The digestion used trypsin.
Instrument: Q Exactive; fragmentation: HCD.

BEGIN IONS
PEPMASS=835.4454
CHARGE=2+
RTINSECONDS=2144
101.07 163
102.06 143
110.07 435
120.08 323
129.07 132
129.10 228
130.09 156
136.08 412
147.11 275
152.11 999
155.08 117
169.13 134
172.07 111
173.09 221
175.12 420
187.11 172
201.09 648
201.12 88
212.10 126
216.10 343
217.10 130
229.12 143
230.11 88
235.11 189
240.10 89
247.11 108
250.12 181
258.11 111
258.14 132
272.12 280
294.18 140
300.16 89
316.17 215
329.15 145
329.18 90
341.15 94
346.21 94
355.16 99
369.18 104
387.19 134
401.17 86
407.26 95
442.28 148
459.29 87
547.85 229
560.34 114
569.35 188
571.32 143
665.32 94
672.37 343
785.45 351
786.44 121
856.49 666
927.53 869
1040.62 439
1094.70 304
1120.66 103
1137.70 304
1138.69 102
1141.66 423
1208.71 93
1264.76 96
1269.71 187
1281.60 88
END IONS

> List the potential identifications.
{"AEAEQTLAALTEK[+68.0262]AR": 0.99}

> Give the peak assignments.
101.07: immonium Q
102.06: immonium E
173.09: a2
175.12: y1
201.09: b2
272.12: b3
329.15: int. AEQ
401.17: b4
442.28: y3
571.32: y4
672.37: y5
785.45: y6
856.49: y7
927.53: y8
1040.62: y9
1141.66: y10
1269.71: y11

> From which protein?
UPF0381 protein YfcZ (yfcZ, P0AD33), residues 38 to 52.

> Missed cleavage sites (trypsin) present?
No missed cleavages.

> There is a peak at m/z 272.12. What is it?
m/z 272.12 = b3; the first 3 residues (AEA), charge 1+.